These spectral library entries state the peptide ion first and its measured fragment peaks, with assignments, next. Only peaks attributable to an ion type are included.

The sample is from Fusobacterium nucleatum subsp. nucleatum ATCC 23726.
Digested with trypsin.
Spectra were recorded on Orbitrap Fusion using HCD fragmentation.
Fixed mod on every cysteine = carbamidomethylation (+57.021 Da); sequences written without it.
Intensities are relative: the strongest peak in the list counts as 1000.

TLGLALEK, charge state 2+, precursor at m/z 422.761
102.055,40 (immonium E)
129.102,193 (y1-H2O)
130.086,117 (y1-NH3)
143.118,179 (int(LG-CO))
147.113,225 (y1)
157.134,83 (int(LA-CO))
171.113,168 (int(LG))
185.129,92 (int(LA))
187.144,1000 (a2)
197.129,53 (b2-H2O)
215.139,135 (b2)
242.150,413 (int(GLA))
243.134,92 (int(LE))
258.145,218 (y2-H2O)
272.161,25 (b3)
276.156,146 (y2)
284.197,23 (int(LGL))
314.172,17 (int(ALE))
355.234,63 (int(LGLA))
389.241,93 (y3)
456.282,20 (b5)
460.277,90 (y4)
630.383,175 (y6)
Confidence in the match: 99%

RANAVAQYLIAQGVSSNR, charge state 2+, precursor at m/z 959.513
157.109,56 (y1-H2O)
175.119,267 (y1)
272.136,67 (y2-NH3)
396.200,57 (b4-NH3)
446.201,61 (y4-NH3)
463.227,60 (y4)
495.270,59 (b5-NH3)
512.296,47 (b5)
619.319,48 (y6)
694.366,71 (b7-NH3)
711.392,361 (b7)
818.414,99 (y8)
874.456,101 (b8)
931.499,89 (y9)
950.513,156 (precursor-H2O²⁺)
951.008,1000 (precursor-NH3²⁺)
970.514,56 (b9-NH3)
987.538,131 (b9)
1044.583,74 (y10)
1072.628,101 (a10)
1100.623,119 (b10)
1143.666,48 (a11)
1171.662,73 (b11)
1207.644,89 (y11)
1335.699,68 (y12)
1406.740,144 (y13)
1505.810,62 (y14)
1744.912,61 (y17-NH3)
1761.930,81 (y17)
Confidence in the match: 99%

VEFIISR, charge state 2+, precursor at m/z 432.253
102.055,181 (immonium E)
112.087,43 (immonium R-NH3)
120.081,414 (immonium F)
158.093,116 (y1-NH3)
175.119,577 (y1)
201.124,1000 (a2)
229.119,475 (b2)
233.165,430 (int(FI-CO))
245.125,263 (y2-NH3)
249.124,80 (int(EF-CO))
261.160,320 (int(FI))
262.151,212 (y2)
277.119,124 (int(EF))
358.210,165 (y3-NH3)
375.236,470 (y3)
376.187,49 (b3)
390.203,50 (int(EFI))
488.320,396 (y4)
617.376,74 (y5-H2O)
635.388,931 (y5)
746.421,57 (y6-H2O)
764.432,282 (y6)
Confidence in the match: 99%